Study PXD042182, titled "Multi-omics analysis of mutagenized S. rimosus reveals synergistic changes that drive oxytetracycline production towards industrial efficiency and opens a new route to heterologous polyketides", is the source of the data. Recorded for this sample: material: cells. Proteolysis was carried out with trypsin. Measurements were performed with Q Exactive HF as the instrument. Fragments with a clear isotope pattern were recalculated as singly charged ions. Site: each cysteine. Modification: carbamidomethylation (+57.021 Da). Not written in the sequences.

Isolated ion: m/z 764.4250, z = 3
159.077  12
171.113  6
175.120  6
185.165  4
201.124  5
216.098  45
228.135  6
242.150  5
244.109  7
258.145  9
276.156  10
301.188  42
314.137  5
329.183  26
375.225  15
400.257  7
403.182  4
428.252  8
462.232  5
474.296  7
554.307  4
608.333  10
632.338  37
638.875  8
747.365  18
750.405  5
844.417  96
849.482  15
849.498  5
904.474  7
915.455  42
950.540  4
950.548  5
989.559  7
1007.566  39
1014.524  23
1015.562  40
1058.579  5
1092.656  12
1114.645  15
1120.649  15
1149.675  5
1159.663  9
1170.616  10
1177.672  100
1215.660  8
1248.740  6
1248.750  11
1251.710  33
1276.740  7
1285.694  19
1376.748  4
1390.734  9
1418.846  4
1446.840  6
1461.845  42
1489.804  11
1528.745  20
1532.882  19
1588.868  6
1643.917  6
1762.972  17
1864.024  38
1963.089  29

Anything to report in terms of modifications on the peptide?
No modifications to list.

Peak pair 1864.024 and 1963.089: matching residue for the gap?
It works out to 99.065, which fits valine (V) (residue mass 99.068).

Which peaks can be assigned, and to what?
216.098 [b3], 301.188 [a4], 1461.845 [y13], 1864.024 [y17], 1251.710 [y11], 1963.089 [y18], 329.183 [b4], 1532.882 [y14], 1762.972 [y16], 1114.645 [y10], 375.225 [y3], 159.077 [b2], 276.156 [y2], 258.145 [y2-H2O], 428.252 [b5], 474.296 [y4], 400.257 [a5], 1643.917 [y15-H2O], 228.135 [internal-GGI], 1058.579 [y20-NH3²⁺], 403.182 [internal-TTEA]

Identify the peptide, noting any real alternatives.
#1 TGGIVTTEAPIHVSNVQLVVEK [99%]

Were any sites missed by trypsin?
No missed sites.

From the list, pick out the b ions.
b2, b3, b4 and b5.

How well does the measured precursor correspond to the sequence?
Theoretical m/z 764.4250; mass error 0.0 ppm.

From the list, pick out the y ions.
y2, y3, y4, y10, y11, y13, y14, y16, y17 and y18.